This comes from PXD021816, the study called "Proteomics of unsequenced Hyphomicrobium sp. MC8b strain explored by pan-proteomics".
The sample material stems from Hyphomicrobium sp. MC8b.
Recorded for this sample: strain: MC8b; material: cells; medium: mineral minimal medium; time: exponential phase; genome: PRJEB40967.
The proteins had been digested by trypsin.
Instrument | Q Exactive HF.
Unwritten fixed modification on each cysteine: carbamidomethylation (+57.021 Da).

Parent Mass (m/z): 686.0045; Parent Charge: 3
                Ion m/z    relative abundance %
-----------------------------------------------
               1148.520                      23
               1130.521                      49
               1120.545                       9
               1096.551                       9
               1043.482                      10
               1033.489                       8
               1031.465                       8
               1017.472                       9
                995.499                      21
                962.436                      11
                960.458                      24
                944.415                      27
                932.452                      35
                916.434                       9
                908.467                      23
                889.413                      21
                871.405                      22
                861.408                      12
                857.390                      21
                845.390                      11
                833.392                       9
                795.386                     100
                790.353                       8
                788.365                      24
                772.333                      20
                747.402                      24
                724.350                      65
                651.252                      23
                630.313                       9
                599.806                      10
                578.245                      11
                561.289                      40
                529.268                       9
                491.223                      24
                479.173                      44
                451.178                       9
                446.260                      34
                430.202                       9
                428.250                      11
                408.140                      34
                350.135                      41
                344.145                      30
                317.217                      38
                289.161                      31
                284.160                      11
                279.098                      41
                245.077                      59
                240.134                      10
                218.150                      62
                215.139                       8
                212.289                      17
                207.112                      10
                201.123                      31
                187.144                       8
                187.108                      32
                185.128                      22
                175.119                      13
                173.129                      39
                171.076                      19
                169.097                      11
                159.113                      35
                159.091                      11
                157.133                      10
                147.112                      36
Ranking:
1. VSADRGWTSTSIAYDEVAK (prob. 99%)
Mods: none | Calculated monoisotopic mass: 2054.9909 Da | Precursor mass error: +0.4 ppm | Explained intensity: 67% | Source protein: Elongation factor Tu (tuf, A0A1I7ND00) | Protein positions: 35-53 | Order not shown by the fragments: V1-S2, A3-R5, G6-S9
Interpreted peaks: 147.112 (y1); 218.150 (y2); 317.217 (y3); 159.113 (y3++); 446.260 (y4); 561.289 (y5); 724.350 (y6); 795.386 (y7); 908.467 (y8); 995.499 (y9); 1096.551 (y10); 187.108 (b2); 529.268 (b5); 960.458 (b9); 1148.520 (b11); 201.123 (y2-NH3); 428.250 (y4-H2O); 169.097 (b2-H2O); 240.134 (b3-H2O); 1043.482 (b10-H2O); 1130.521 (b11-H2O); 932.452 (a9); 157.133 (int. IA-CO); 185.128 (int. IA); 245.077 (int. DE); 279.098 (int. YD); 344.145 (int. DEV); 350.135 (int. AYD); 408.140 (int. YDE); 430.202 (int. SADR); 479.173 (int. AYDE); 159.091 (imm(W))